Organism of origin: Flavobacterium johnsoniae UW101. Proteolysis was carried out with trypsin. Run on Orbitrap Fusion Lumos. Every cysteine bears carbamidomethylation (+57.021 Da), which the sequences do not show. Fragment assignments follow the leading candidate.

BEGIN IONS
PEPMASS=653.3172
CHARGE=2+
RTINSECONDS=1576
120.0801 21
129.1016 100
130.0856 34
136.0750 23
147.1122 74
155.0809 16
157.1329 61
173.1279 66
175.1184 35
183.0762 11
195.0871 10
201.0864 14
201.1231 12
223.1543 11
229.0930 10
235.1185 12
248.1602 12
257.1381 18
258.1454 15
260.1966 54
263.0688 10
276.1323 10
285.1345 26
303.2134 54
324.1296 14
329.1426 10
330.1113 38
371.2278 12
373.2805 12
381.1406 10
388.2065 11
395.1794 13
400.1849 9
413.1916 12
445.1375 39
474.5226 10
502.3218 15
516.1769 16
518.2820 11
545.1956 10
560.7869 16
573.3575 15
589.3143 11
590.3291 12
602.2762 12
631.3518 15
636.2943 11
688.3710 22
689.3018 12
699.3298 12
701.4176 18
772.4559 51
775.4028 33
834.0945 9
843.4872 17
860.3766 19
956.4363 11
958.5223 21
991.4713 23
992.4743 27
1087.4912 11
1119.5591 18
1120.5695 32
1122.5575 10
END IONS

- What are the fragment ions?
  y1-H2O	129.1016
y1-NH3	130.0856
y1	147.1122
b2-H2O	183.0762
b2	201.0864
y2	260.1966
internal-QAE	329.1426
b3-H2O	330.1113
y3	373.2805
internal-AQAE	400.1849
b4-H2O	445.1375
y4	502.3218
b5-H2O	516.1769
y5	573.3575
y6	701.4176
y7	772.4559
y8	843.4872
y9	958.5223

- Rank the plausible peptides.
  EAM[Oxidation]DAAQAEIIK
Estimated confidence: confident, 99%